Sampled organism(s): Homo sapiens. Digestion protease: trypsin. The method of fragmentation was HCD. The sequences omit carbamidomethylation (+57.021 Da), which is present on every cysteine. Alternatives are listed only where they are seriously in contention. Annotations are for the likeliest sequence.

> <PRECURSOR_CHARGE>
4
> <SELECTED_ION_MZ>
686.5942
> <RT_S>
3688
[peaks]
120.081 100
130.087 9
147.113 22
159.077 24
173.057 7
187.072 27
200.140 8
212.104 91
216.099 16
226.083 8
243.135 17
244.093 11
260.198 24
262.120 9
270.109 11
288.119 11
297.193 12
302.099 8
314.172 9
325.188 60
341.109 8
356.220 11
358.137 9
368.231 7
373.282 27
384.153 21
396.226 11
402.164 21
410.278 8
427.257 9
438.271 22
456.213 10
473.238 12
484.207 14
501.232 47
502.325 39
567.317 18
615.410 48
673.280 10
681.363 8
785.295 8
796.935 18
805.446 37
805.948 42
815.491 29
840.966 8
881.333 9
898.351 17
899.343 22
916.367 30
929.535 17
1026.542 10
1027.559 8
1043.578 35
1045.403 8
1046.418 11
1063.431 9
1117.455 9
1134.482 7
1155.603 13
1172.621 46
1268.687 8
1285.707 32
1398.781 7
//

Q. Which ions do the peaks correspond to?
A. 120.081: Imm-F, 212.104: int(PN), 325.188: int(PNI), 615.410: y5, 501.232: b5, 1172.621: y10, 805.948: y14++ isotope, 502.325: y4, 805.446: y14++, 1043.578: y9, 1285.707: y11, 916.367: b10, 815.491: y7, 187.072: b2, 373.282: y3, 260.198: y2, 159.077: a2, 899.343: b10-NH3, 147.113: y1, 438.271: int(PNIL), 402.164: b4, 384.153: b4-H2O, 796.935: y14-NH3++, 567.317: int(PNILE), 898.351: b10-H2O, 929.535: y8, 243.135: int(LE), 216.099: int(TN), 484.207: b5-NH3, 1155.603: y10-NH3, 473.238: a5, 270.109: b3-H2O, 288.119: b3, 244.093: int(EN), 396.226: int(APNI), 356.220: int(ILE), 1046.418: b11-NH3, 673.280: b7, 1026.542: y9-NH3, 1117.455: b12-NH3, 262.120: int(GGF), 1063.431: b11, 130.087: y1-NH3, 358.137: int(ENN), 314.172: int(EAL), 427.257: int(ALEL), 840.966: y15++, 1268.687: y11-NH3, 785.295: b8-NH3, 226.083: int(EN-H2O), 681.363: int(PNILEN), 302.099: int(GDE), 1134.482: b12, 173.057: int(GD), 1398.781: y12

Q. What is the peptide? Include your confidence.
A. DATNVGDEGGFAPNILENNEALELLK (99%)

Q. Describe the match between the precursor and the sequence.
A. The mass error is +4.7 ppm, as the calculated m/z is 686.5910.

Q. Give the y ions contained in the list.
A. y1, y2, y3, y4, y5, y7, y8, y9, y10, y11, y12, y14 and y15.

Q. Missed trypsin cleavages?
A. Missed cleavages: none.